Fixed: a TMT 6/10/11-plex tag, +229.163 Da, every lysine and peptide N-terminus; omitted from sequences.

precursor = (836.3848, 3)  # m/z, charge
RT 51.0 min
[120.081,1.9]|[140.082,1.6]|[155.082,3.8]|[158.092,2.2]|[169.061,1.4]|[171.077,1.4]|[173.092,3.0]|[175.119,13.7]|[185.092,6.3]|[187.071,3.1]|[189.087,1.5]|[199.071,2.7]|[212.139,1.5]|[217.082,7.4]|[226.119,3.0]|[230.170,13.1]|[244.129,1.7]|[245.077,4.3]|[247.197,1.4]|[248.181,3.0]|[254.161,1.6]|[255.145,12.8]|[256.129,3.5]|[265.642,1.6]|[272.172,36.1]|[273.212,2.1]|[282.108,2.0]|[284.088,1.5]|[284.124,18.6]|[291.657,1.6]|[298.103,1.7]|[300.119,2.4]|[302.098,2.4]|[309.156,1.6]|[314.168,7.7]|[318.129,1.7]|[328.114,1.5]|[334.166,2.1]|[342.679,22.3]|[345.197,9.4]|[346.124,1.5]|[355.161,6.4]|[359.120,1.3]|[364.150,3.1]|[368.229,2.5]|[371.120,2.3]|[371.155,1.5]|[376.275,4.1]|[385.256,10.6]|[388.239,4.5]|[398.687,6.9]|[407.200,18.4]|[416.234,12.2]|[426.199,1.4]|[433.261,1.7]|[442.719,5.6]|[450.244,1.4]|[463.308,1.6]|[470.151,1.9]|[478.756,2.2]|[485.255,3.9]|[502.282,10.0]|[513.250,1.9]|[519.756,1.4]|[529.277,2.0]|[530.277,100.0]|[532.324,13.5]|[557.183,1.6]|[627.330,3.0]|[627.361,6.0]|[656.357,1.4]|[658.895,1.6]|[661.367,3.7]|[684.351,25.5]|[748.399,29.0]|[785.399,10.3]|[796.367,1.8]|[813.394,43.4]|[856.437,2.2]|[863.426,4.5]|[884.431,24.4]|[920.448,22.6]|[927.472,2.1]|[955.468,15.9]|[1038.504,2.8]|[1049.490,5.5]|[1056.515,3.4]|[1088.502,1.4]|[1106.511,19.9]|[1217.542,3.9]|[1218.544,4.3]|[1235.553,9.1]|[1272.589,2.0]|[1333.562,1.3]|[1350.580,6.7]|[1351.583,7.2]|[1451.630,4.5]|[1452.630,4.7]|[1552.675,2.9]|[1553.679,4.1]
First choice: DANPGEAATTDEGEGDSEFLPR
Certainty: 0.99
Not ruled out: n/a
Formula: C101[13C]4H160N27[15N]O43; Explained intensity: 83%; From protein: Zinc-finger protein at 72D, isoform B (Zn72D, Q86BI3); Residues: 667-688; Species: Drosophila melanogaster; Neutral mass: 2506.133 Da; Order not shown by the fragments: none
Fragment ions: [(120.081, "F immonium"), (155.082, "internal PG"), (158.092, "y1-NH3"), (169.061, "internal GE-H2O"), (173.092, "internal AT"), (175.119, "y1"), (187.071, "internal GE"), (189.087, "internal TD-CO"), (199.071, "internal TD-H2O"), (217.082, "internal TD"), (226.119, "internal AAT-H2O"), (230.170, "tag ion"), (244.129, "internal AAT"), (245.077, "internal DE"), (254.161, "y2-H2O"), (255.145, "y2-NH3"), (272.172, "y2"), (284.088, "internal DEG-H2O"), (284.124, "internal PGE"), (300.119, "internal TTD-H2O"), (302.098, "internal DEG"), (318.129, "internal TTD"), (328.114, "internal TDE-H2O"), (345.197, "b1"), (346.124, "internal TDE"), (355.161, "internal PGEA"), (359.120, "internal GEGD"), (364.150, "internal SEF"), (368.229, "y3-NH3"), (385.256, "y3"), (388.239, "a2"), (416.234, "b2"), (426.199, "internal PGEAA"), (502.282, "a3"), (513.250, "b3-NH3"), (530.277, "b3"), (532.324, "y4"), (627.330, "b4"), (656.357, "a5"), (661.367, "y5"), (684.351, "b5"), (748.399, "y6"), (785.399, "a6"), (796.367, "b6-NH3"), (813.394, "b6"), (856.437, "a7"), (863.426, "y7"), (884.431, "b7"), (920.448, "y8"), (927.472, "a8"), (955.468, "b8"), (1038.504, "b9-H2O"), (1049.490, "y9"), (1056.515, "b9"), (1088.502, "y10-H2O"), (1106.511, "y10"), (1217.542, "y11-H2O"), (1218.544, "y11-H2O+i"), (1235.553, "y11"), (1272.589, "b11"), (1333.562, "y12-NH3"), (1350.580, "y12"), (1351.583, "y12+i"), (1451.630, "y13"), (1452.630, "y13+i"), (1552.675, "y14"), (1553.679, "y14+i")]

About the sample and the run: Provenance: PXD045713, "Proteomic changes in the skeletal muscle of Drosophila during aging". Source species: Drosophila melanogaster. Sample details: run type: fraction series; strain: w1118; material: thorax (skeletal muscle), male; mixed conditions: age 1 week and 8 weeks; fraction: 15. Protease for the digest: trypsin. The measurements used Orbitrap Fusion as the mass spectrometer and HCD for fragmentation.